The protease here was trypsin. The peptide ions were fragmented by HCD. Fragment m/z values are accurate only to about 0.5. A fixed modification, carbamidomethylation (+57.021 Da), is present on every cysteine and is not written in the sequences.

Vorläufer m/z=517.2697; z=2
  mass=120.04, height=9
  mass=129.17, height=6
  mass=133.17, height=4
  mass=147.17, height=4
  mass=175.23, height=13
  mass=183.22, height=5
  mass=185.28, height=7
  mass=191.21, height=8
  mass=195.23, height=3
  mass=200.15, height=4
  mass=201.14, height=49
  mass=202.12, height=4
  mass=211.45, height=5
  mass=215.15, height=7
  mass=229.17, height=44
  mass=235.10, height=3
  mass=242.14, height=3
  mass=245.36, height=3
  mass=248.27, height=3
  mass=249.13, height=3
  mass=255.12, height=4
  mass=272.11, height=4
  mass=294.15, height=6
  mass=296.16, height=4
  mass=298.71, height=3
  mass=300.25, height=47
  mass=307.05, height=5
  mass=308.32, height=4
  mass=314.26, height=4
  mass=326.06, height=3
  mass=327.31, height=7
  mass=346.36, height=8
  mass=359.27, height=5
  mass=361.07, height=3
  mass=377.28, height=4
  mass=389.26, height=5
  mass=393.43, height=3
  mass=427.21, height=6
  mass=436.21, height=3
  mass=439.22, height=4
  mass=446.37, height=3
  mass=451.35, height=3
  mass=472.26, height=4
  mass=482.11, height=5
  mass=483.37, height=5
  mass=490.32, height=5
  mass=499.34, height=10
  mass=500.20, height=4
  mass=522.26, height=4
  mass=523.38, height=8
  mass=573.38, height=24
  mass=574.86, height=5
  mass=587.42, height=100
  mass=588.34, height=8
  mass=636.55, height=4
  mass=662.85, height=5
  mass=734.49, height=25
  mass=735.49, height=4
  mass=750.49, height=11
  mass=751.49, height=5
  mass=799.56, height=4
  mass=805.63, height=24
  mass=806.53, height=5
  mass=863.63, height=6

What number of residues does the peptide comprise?
9 amino acid residues.

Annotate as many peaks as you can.
F immonium 120.04, y1 175.23, a2 201.14, b2 229.17, b3 300.25, y3 377.28, y4 490.32, y5 587.42, y5 13C 588.34, y6 734.49, y6 13C 735.49, y7 805.63, y7 13C 806.53

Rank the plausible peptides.
- DLAFPISDR	firm, 99%

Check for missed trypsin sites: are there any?
No missed cleavages.

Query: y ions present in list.
y1, y3, y4, y5, y6 and y7.

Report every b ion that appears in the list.
b2 and b3.

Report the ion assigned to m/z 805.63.
m/z 805.63 = y7; the last 7 residues (AFPISDR), charge 1+.